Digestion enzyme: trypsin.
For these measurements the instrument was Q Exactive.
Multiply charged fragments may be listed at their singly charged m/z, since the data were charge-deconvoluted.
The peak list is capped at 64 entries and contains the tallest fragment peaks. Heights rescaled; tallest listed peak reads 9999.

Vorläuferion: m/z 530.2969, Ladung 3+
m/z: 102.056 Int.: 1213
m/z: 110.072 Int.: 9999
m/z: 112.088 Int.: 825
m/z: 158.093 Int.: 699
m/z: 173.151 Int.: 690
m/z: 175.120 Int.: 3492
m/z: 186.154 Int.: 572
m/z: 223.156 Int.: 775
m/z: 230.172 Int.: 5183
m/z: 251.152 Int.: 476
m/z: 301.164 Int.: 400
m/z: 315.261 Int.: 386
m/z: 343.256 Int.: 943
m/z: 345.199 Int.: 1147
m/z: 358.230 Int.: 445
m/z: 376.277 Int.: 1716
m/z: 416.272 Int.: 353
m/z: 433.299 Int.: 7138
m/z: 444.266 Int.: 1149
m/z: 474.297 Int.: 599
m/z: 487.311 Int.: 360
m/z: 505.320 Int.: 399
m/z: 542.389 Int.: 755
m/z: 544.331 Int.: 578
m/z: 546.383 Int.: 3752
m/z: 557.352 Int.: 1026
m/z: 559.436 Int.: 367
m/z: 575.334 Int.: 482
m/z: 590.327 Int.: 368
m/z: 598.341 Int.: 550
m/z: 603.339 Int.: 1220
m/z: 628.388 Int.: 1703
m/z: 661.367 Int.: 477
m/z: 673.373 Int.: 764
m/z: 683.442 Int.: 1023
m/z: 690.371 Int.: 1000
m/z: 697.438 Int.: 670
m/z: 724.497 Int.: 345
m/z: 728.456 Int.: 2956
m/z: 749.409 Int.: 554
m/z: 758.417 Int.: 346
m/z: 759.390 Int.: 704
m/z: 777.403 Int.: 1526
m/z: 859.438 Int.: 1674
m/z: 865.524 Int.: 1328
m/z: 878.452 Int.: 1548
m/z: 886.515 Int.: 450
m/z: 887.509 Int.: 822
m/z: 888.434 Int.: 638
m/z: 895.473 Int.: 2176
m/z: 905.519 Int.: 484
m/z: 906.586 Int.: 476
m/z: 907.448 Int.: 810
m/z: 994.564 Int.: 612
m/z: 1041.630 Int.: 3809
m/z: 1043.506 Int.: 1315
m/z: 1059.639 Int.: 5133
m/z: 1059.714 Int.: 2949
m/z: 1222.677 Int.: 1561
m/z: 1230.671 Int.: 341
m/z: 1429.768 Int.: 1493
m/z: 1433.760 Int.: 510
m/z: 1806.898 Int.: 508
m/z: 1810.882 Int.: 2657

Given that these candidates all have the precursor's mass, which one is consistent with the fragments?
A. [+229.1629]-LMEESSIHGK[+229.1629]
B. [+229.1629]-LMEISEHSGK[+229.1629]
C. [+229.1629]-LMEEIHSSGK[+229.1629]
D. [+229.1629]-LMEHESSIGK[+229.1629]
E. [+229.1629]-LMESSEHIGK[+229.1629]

Choice E ([+229.1629]-LMESSEHIGK[+229.1629]).

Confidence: 99%
Annotated peaks:
376.277	y(1) +K[+229.1629]
433.299	y(2) +G
546.383	y(3) +I
683.442	y(4) +H
343.256	b(1) +[+229.1629]-L
474.297	b(2) +M
603.339	b(3) +E
690.371	b(4) +S
777.403	b(5) +S
1043.506	b(7) +EH
416.272	y(2)-NH3
759.390	b(5)-H2O
888.434	b(6)-H2O
315.261	a(1)
749.409	a(5)
102.056	imm. E
110.072	imm. H
230.172	intact tag